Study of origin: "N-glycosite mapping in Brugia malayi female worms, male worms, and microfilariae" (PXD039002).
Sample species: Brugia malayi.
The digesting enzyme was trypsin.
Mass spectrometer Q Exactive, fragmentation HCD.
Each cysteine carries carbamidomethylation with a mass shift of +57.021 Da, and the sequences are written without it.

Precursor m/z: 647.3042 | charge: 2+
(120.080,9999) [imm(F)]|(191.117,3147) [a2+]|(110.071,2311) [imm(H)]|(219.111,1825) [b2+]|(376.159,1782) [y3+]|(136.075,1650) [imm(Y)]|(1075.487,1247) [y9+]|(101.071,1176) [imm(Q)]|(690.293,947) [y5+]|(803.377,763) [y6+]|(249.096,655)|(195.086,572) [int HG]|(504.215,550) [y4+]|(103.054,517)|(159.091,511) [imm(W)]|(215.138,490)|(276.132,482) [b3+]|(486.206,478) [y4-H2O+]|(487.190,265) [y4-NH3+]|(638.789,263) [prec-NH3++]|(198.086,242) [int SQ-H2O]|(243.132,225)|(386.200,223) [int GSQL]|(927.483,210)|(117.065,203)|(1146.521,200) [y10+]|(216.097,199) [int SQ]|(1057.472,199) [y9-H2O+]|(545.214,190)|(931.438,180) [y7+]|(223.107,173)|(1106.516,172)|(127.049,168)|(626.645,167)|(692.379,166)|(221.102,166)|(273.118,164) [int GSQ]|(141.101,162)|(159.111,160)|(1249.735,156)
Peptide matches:
- FAGSQLWQHGY, 99%
Molecular formula: C61H80N16O16
Mass error: +0.0 ppm
Share of listed intensity explained: 88%
Cleavages seen: 8 of 10
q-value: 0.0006
Neutral mass: 1292.594 Da
Specificity: one end was not made by the enzyme
Order not fixed by the main ion series: H9-Y11